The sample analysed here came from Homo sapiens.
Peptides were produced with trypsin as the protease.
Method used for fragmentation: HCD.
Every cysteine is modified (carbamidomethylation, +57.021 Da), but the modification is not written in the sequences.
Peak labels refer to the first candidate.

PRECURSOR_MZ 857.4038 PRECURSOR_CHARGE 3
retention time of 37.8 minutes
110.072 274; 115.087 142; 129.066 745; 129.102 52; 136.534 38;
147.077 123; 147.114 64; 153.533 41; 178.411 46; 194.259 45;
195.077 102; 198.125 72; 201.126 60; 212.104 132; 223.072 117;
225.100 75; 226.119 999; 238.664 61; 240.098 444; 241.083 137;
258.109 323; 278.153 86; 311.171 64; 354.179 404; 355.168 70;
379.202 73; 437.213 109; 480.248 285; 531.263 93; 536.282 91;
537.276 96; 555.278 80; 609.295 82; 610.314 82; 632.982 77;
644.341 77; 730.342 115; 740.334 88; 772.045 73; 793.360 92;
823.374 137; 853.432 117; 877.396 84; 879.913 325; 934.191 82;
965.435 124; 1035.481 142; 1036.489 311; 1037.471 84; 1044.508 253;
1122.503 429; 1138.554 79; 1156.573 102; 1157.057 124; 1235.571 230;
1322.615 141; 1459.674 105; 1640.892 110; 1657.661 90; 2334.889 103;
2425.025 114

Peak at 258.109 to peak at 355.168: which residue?
The distance between the peaks is 97.059, which fits the residue mass of proline (P), 97.053.

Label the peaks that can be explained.
ion	m/z
H immonium	110.07
y1-H2O	129.10
y1	147.11
internal QP-CO	198.13
internal TV	201.13
internal HS	225.10
internal QP	226.12
b2-H2O	240.10
b2-NH3	241.08
b2	258.11
y2	278.15
internal QPQ	354.18
b3	355.17
y3	379.20
internal IADH	437.21
y4	480.25
internal PQQ[+0.9840]TV	555.28
y5	609.30
y13++	730.34
y6	740.33
y15++	823.37
y7	877.40
y16++	879.91
y19-H2O++	1035.48
b19-NH3++	1037.47
y19++	1044.51
y10	1122.50
y21++	1157.06
y11	1235.57
y12	1322.62
y13	1459.67

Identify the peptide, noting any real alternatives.
* EQPQQ[+0.9840]TVIADHSLSASHMETTMK - 85%
* EQPQ[+0.9840]QTVIADHSLSASHMETTMK - 10%
The doubt is over which residue is modified.

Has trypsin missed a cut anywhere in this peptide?
Missed cleavages: none.